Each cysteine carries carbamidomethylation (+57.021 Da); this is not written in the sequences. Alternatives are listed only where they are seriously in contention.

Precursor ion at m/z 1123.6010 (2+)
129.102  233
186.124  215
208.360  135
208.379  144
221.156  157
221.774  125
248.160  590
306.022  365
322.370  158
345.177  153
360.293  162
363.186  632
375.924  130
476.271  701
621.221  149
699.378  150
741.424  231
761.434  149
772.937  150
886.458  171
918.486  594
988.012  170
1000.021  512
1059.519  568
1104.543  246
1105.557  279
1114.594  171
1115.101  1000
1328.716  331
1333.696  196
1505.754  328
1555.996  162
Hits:
- ITGKNQVTATKADGGTQVIDTK (confidence 90%)
Chemical formula: C94H164N28O35
Calculated monoisotopic mass: 2245.1914 Da
Error: -1.8 ppm
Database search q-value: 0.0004
From protein: Dihydrolipoyl dehydrogenase, mitochondrial (DLD, P09622)
Position in protein: 156-177
Measured neutral mass: 2245.187 Da
Stretches of unproven order: I1-G3, K4-V7, T8-A9, T10-K11, A12-D13, G14-V18, T21-K22
Ion assignments:
129.102	y1-18
186.124	internal-GK
248.160	y2
345.177	y3-18
363.186	y3
476.271	y4
741.424	b7
918.486	y9
988.012	y19^2
1000.021	b20^2
1104.543	y11
1114.594	prec-18^2
1115.101	prec-17^2
1328.716	b13
1333.696	y13
1505.754	y15

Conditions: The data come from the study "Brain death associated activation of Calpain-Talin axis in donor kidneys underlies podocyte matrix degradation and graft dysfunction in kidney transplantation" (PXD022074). The sample under study is from Homo sapiens. Sample conditions: run type: fraction series; material: kidney cortex biopsy, pooled; fraction: gel slice 13. Proteolysis: trypsin. Measurements were performed with Q Exactive HF as the instrument.